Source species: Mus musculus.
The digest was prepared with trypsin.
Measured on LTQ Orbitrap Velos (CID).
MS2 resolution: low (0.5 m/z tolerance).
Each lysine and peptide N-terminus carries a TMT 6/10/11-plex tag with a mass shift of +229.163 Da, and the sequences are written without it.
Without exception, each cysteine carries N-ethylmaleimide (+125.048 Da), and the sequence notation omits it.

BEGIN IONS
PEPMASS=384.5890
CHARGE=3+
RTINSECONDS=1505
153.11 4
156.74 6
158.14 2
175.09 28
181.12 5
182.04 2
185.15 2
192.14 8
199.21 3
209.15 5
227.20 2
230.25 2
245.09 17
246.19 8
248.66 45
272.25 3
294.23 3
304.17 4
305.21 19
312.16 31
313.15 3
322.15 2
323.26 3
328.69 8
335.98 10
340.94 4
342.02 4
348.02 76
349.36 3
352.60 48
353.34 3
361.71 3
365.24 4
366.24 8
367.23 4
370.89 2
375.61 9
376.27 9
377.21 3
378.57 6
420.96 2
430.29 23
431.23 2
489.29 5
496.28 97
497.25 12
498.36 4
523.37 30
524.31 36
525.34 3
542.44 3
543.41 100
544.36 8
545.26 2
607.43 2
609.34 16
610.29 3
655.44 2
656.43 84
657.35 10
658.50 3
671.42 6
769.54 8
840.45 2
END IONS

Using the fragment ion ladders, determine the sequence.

From precursor m/z 384.5890 and charge 3+, the neutral mass comes to 1150.745 Da.

We read the y series from the C-terminus, starting from water plus a proton (19.018):
y1 175.09: +156.07 = R
y2 312.16: +137.07 = H
y4 496.28: +184.12 = a mass that would fit A + L/I, or P + S
y5 609.34: +113.06 = L/I
MH+ minus the last y ion: 542.41 = a stretch of undetermined residues

b-ion series, N-terminus onward, starting at 1.007 (a proton):
b2 430.29: +429.28 = a mass that would fit A + E, or L/I + S, or T + V, after taking off the terminal +229.16
b3 543.41: +113.12 = L/I
b4 656.43: +113.02 = L/I
b5 769.54: +113.11 = L/I
Last b ion to whole peptide (MH+, less water): 364.20 = a stretch of undetermined residues

Given the precursor mass, the b ion at 769.54 and the y ion at 312.16 break bonds that are 71.06 apart: A

Putting the steps together: (429.28 Da)LLLAHR. This is not a full sequence. L = Leu or Ile.

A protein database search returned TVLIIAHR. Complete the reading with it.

429.28 Da is [TMT6plex]-TV, whose residues add up to 429.279.
Total: 1150.739 Da calculated, 1150.745 Da from the precursor.

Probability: 90%
Runners-up: TVLLIAHR (5%)
Fragment ions for the leading candidate:
y1 175.09
y2 312.16
y4 496.28
y4++ 248.66
y5 609.34
y5++ 305.21
y6++ 361.71
b2 430.29
b3 543.41
b4 656.43
b4++ 328.69
b5 769.54
b7++ 489.29
y3-H2O 365.24
b5-H2O++ 376.27
b2 isotope 431.23
y4 isotope 497.25
b3 isotope 544.36
y5 isotope 610.29
b4 isotope 657.35